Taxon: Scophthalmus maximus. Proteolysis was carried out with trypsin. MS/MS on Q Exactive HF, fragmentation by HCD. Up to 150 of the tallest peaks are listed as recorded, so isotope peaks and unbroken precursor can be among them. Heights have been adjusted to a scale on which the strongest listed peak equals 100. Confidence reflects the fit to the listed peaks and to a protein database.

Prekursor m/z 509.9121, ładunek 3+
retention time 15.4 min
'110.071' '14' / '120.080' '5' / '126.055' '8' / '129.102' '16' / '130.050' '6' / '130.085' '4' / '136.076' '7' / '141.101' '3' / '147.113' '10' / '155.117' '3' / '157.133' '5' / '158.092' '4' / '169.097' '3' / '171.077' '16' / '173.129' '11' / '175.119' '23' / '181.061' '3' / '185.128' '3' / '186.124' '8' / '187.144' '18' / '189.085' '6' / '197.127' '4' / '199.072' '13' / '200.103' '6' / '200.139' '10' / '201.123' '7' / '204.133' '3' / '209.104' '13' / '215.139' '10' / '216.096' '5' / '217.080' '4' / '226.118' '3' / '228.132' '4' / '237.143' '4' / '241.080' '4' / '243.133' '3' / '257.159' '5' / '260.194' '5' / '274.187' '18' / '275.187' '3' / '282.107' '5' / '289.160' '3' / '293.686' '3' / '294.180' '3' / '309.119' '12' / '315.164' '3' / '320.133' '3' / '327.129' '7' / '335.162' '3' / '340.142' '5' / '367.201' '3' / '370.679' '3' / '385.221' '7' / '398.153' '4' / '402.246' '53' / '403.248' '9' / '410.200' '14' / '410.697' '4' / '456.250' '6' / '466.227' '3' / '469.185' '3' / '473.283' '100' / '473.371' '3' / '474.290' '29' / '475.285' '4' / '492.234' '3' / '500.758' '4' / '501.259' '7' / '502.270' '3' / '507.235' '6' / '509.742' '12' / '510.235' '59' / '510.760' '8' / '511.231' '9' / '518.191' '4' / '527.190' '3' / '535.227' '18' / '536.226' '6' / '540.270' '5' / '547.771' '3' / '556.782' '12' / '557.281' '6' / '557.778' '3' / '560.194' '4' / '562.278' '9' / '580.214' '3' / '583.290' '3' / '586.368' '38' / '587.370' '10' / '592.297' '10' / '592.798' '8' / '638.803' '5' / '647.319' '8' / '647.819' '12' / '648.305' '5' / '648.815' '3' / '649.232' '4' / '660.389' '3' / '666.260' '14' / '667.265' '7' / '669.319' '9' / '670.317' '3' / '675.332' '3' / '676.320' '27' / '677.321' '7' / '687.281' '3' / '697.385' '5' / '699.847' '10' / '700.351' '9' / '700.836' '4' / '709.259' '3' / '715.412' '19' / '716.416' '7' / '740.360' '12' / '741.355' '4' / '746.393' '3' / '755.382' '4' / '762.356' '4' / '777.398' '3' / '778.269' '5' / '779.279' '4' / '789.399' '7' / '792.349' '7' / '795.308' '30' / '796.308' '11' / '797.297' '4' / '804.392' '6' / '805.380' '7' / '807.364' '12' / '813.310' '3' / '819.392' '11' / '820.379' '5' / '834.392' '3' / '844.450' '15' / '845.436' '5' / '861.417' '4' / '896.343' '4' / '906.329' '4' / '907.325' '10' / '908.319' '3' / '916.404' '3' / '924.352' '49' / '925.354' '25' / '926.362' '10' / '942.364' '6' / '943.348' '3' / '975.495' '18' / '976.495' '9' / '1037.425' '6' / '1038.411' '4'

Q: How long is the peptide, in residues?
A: 13 residues.

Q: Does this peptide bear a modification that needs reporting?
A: No, none.

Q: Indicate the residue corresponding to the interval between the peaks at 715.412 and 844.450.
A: Here the gap is 129.038, a match for glutamate (E) with its residue mass of 129.043.

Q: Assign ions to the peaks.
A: 175.119 is y1, 274.187 is y2, 402.246 is y3, 473.283 is y4, 237.143 is y4++, 586.368 is y5, 293.686 is y5++, 715.412 is y6, 844.450 is y7, 975.495 is y8, 556.782 is y9++, 592.297 is y10++, 699.847 is y12++, 217.080 is b2, 942.364 is b8, 158.092 is y1-NH3, 257.159 is y2-NH3, 385.221 is y3-NH3, 547.771 is y9-H2O++, 583.290 is y10-H2O++, 647.319 is y11-H2O++, 647.819 is y11-NH3++, 199.072 is b2-H2O, 327.129 is b3-H2O, 535.227 is b5-H2O, 666.260 is b6-H2O, 795.308 is b7-H2O, 398.153 is b7-H2O++, 924.352 is b8-H2O, 1037.425 is b9-H2O, 1038.411 is b9-NH3, 189.085 is a2, 157.133 is internal-LA-CO, 185.128 is internal-LA, 200.103 is internal-QA, 200.139 is internal-QV-CO, 209.104 is internal-AH, 215.139 is internal-EL-CO, 216.096 is internal-SQ, 228.132 is internal-QV, 243.133 is internal-EL, 340.142 is internal-AHM, 469.185 is internal-AHME, 527.190 is internal-HMEE, 110.071 is H immonium, 403.248 is y3 isotope, 474.290 is y4 isotope, 536.226 is b5-H2O isotope, 557.281 is y9++ isotope, 557.778 is y9++ 2nd isotope, 587.370 is y5 isotope, 592.798 is y10++ isotope, 667.265 is b6-H2O isotope, 700.351 is y12++ isotope, 716.416 is y6 isotope, 796.308 is b7-H2O isotope, 925.354 is b8-H2O isotope, 926.362 is b8-H2O 2nd isotope, 976.495 is y8 isotope

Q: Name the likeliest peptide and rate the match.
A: ESQAHMEELAQVR [very strong]